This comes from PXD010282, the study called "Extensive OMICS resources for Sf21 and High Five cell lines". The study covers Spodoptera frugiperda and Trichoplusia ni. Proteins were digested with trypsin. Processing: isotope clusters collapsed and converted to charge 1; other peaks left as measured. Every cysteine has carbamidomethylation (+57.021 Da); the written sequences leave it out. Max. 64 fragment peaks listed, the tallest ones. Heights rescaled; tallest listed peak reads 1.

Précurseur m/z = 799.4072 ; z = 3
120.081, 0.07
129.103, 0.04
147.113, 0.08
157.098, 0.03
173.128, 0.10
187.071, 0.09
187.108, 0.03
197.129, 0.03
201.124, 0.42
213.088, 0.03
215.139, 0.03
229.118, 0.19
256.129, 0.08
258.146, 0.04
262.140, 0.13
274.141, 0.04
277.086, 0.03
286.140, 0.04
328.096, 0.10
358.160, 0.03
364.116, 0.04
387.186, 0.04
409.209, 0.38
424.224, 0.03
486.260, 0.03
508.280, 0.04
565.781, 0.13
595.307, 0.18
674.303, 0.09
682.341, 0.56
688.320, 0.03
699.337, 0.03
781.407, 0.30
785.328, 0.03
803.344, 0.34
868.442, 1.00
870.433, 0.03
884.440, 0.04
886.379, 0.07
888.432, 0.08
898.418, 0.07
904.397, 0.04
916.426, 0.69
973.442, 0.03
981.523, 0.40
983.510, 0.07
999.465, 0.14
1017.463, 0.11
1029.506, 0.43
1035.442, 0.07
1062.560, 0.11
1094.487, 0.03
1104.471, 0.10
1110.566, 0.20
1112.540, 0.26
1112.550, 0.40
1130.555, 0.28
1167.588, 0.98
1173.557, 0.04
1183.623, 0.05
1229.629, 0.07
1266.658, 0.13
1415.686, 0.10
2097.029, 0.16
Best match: LDSDKDEILTVGEISVSSVFDK [99%]
Molecular formula: C104H170N24O40 | Mass error: -0.4 ppm | Backbone bonds with an ion: 17 of 21 | Source protein: Glucosidase 2 subunit beta (LOC113496754, A0A7E5VUD8) | Position in protein: 235-256 | Taxon: Trichoplusia ni | Order not fixed by the main ion series: L1-D2, S3-D6
Peak annotations: 147.113 = y1; 262.140 = y2; 409.209 = y3; 508.280 = y4; 595.307 = y5; 682.341 = y6; 781.407 = y7; 868.442 = y8; 981.523 = y9; 1110.566 = y10; 1167.588 = y11; 1266.658 = y12; 229.118 = b2; 674.303 = b6; 803.344 = b7; 916.426 = b8; 1029.506 = b9; 1130.555 = b10; 565.781 = b10++; 1229.629 = b11; 1415.686 = b13; 129.103 = y1-H2O; 785.328 = b7-H2O; 898.418 = b8-H2O; 1112.550 = b10-H2O; 699.337 = b13-H2O++; 201.124 = a2; 888.432 = a8; 157.098 = internal VG; 187.071 = internal GE; 187.108 = internal SV; 197.129 = internal LT-H2O; 215.139 = internal LT; 256.129 = internal SVS-H2O; 258.146 = internal TVG; 274.141 = internal SVS; 286.140 = internal VGE; 358.160 = internal DEI; 387.186 = internal TVGE; 120.081 = Imm-F